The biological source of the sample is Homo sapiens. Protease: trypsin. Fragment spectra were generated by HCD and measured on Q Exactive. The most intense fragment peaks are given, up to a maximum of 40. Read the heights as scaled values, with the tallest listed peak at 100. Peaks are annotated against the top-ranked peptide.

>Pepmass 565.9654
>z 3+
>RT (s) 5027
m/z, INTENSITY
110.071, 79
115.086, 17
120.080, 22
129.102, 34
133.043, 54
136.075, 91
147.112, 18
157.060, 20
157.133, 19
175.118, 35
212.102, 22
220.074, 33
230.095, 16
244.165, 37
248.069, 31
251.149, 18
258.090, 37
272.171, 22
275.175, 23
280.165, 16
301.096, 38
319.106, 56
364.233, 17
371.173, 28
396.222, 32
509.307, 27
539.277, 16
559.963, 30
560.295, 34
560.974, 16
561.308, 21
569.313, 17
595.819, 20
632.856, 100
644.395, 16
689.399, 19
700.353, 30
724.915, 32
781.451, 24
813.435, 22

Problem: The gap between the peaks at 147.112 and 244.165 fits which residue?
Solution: It works out to 97.053, which fits proline (P) (residue mass 97.053).

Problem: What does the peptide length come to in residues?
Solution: 15 amino acid residues.

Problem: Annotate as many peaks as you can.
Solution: Imm-H at 110.071; y1-H2O at 129.102; a1 at 133.043; y1 at 147.112; a2 at 220.074; PC[+57.0215]-CO internal at 230.095; y2 at 244.165; b2 at 248.069; LH internal at 251.149; PC[+57.0215] internal at 258.090; b3-H2O at 301.096; b3 at 319.106; LLH internal at 364.233; LPC[+57.0215] internal at 371.173; prec-H2O+++ at 559.963; prec-NH3+++ at 560.295; y11++ at 632.856; y6 at 644.395; y12++ at 689.399; y13++ at 724.915; y7 at 781.451

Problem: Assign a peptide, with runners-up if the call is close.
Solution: C[+57.0215]SALPC[+57.0215]LLHLLSSPK
Match confidence: 0.99

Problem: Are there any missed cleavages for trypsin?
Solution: None were missed.

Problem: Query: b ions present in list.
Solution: b2 and b3.

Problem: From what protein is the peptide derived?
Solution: Importin subunit alpha-6 (KPNA5, O15131), residues 338 to 352 (not unique: other genes encoding it, 1).

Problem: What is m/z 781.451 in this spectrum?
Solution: Ion y7 is the peak at m/z 781.451: the last 7 residues (HLLSSPK), charge 1+.